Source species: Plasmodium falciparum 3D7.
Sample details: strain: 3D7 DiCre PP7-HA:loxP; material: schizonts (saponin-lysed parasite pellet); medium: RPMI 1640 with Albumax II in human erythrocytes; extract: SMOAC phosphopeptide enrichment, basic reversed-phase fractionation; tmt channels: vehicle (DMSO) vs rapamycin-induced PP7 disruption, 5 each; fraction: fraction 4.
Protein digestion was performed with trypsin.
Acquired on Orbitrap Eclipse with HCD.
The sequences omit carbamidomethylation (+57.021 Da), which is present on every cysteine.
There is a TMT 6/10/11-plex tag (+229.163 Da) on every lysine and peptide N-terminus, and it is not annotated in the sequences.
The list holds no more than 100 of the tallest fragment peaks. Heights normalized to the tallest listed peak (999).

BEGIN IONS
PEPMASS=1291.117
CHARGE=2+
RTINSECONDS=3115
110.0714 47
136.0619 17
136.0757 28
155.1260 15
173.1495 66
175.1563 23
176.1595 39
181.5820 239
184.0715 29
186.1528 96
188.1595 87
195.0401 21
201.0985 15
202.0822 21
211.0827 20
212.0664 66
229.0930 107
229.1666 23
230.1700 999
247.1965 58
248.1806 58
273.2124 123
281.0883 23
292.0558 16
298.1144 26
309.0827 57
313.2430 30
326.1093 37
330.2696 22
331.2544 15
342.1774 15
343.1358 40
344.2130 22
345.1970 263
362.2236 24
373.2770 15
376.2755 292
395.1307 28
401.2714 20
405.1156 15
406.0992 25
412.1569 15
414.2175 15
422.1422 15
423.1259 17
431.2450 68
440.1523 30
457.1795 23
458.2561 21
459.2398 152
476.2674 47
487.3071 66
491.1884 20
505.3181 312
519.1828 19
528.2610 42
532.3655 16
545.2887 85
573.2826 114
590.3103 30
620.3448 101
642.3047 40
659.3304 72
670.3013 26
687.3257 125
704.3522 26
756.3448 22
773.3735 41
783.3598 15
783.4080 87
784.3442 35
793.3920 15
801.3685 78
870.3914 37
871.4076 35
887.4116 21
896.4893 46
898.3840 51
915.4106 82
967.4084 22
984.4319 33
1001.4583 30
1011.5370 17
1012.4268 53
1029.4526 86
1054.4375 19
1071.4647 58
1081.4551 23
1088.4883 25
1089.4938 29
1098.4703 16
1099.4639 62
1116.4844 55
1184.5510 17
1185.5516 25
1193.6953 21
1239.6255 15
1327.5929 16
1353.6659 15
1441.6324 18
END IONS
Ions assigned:
m/z 136.0757: Imm-Y
m/z 230.1700: tag ion
m/z 342.1774: internal INN
m/z 343.1358: internal NNN
m/z 345.1970: b1
m/z 376.2755: y1
m/z 431.2450: a2
m/z 457.1795: internal NNNN
m/z 459.2398: b2
m/z 487.3071: y2-H2O
m/z 505.3181: y2
m/z 545.2887: a3
m/z 573.2826: b3
m/z 620.3448: y3
m/z 659.3304: a4
m/z 670.3013: b4-NH3
m/z 687.3257: b4
m/z 773.3735: a5
m/z 783.3598: b5-H2O
m/z 783.4080: y4
m/z 784.3442: b5-NH3
m/z 801.3685: b5
m/z 887.4116: a6
m/z 896.4893: y5
m/z 898.3840: b6-NH3
m/z 915.4106: b6
m/z 1001.4583: a7
m/z 1012.4268: b7-NH3
m/z 1029.4526: b7
m/z 1088.4883: a8
m/z 1089.4938: a8 M+1
m/z 1098.4703: b8-H2O
m/z 1099.4639: b8-NH3
m/z 1116.4844: b8
Top hit: DNNNNNNSINNNNLYDEK - confident
Modified residues: only the fixed ones | Molecular formula: C99[13C]8H167N31[15N]2O41 | Theoretical neutral mass: 2580.2206 Da | Explained intensity: 61% | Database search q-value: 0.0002 | From protein: non-specific serine/threonine protein kinase (PF3D7_0902200, C0H514) | Location: 164-181 | Precursor neutral mass: 2580.219 Da | Order not shown by the fragments: I9-N13